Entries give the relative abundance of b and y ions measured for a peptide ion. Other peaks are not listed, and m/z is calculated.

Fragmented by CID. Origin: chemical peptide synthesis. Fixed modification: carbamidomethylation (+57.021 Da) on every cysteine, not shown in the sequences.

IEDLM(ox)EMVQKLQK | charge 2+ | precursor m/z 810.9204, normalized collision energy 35
243.134 : 5 "b2"
275.171 : 6 "y2"
358.161 : 16 "b3"
388.255 : 19 "y3"
437.763 : 4 "y7²⁺"
471.245 : 9 "b4"
502.284 : 4 "y8²⁺"
516.350 : 21 "y4"
575.802 : 9 "y9²⁺"
617.296 : 6 "b10²⁺"
618.280 : 9 "b5"
632.344 : 51 "y10²⁺"
644.409 : 32 "y5"
673.838 : 9 "b11²⁺"
689.857 : 100 "y11²⁺"
737.868 : 16 "b12²⁺"
743.477 : 38 "y6"
747.323 : 21 "b6"
754.378 : 27 "y12²⁺"
874.518 : 35 "y7"
878.363 : 17 "b7"
977.432 : 22 "b8"
1003.560 : 36 "y8"
1105.490 : 16 "b9"
1150.596 : 18 "y9"
1233.585 : 18 "b10"
1263.680 : 4 "y10"
1346.669 : 25 "b11"
1378.707 : 9 "y11"
1474.728 : 17 "b12"

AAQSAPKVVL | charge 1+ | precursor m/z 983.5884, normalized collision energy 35
429.209 : 13 "b5"
458.334 : 2 "y4"
526.262 : 1 "b6"
555.386 : 77 "y5"
626.424 : 7 "y6"
654.357 : 6 "b7"
713.456 : 6 "y7"
753.425 : 100 "b8"
841.514 : 2 "y8"
852.494 : 85 "b9"

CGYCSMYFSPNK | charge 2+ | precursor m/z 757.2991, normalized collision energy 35
218.059 : 3 "b2"
261.156 : 6 "y2"
358.208 : 51 "y3"
381.123 : 57 "b3"
445.241 : 96 "y4"
487.226 : 1 "y8²⁺"
541.153 : 20 "b4"
567.241 : 6 "y9²⁺"
592.309 : 60 "y5"
628.185 : 7 "b5"
648.773 : 10 "y10²⁺"
677.284 : 2 "y11²⁺"
886.413 : 34 "y7"
922.289 : 21 "b7"
973.445 : 82 "y8"
1069.358 : 45 "b8"
1133.475 : 100 "y9"
1156.390 : 36 "b9"
1296.539 : 22 "y10"
1353.560 : 5 "y11"
1367.485 : 8 "b11"

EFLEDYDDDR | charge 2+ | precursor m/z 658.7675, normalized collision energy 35
277.118 : 9 "b2"
290.146 : 9 "y2"
342.135 : 1 "y5²⁺"
390.202 : 5 "b3"
405.173 : 12 "y3"
464.170 : 4 "y7²⁺"
519.245 : 6 "b4"
520.200 : 62 "y4"
594.246 : 4 "y9²⁺"
634.272 : 6 "b5"
683.263 : 42 "y5"
797.335 : 4 "b6"
798.290 : 100 "y6"
912.362 : 2 "b7"
927.333 : 59 "y7"
1027.389 : 4 "b8"
1040.417 : 24 "y8"
1142.416 : 2 "b9"

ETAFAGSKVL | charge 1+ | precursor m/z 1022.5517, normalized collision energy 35
359.265 : 2 "y3"
446.297 : 3 "y4"
449.203 : 1 "b4"
503.319 : 7 "y5"
520.240 : 4 "b5"
574.356 : 9 "y6"
577.262 : 3 "b6"
664.294 : 8 "b7"
721.424 : 8 "y7"
792.461 : 25 "y8"
891.457 : 100 "b9"
893.509 : 9 "y9"

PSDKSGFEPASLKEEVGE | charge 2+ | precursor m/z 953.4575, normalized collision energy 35
300.119 : 4 "b3"
428.214 : 12 "b4"
515.246 : 5 "b5"
562.235 : 2 "y5"
572.267 : 4 "b6"
608.796 : 6 "b12²⁺"
672.843 : 2 "b13²⁺"
690.330 : 17 "y6"
696.338 : 1 "y13²⁺"
719.336 : 18 "b7"
737.365 : 9 "b14²⁺"
739.854 : 4 "y14²⁺"
801.886 : 38 "b15²⁺"
803.415 : 16 "y7"
803.902 : 36 "y15²⁺"
848.378 : 70 "b8"
851.420 : 100 "b16²⁺"
861.415 : 11 "y16²⁺"
879.931 : 35 "b17²⁺"
890.447 : 14 "y8"
904.931 : 9 "y17²⁺"
961.484 : 1 "y9"
1016.468 : 12 "b10"
1058.536 : 71 "y10"
1103.500 : 9 "b11"
1187.579 : 14 "y11"
1216.584 : 18 "b12"
1334.647 : 4 "y12"
1344.679 : 9 "b13"
1391.669 : 11 "y13"
1473.722 : 4 "b14"
1478.701 : 15 "y14"
1602.765 : 1 "b15"
1606.796 : 1 "y15"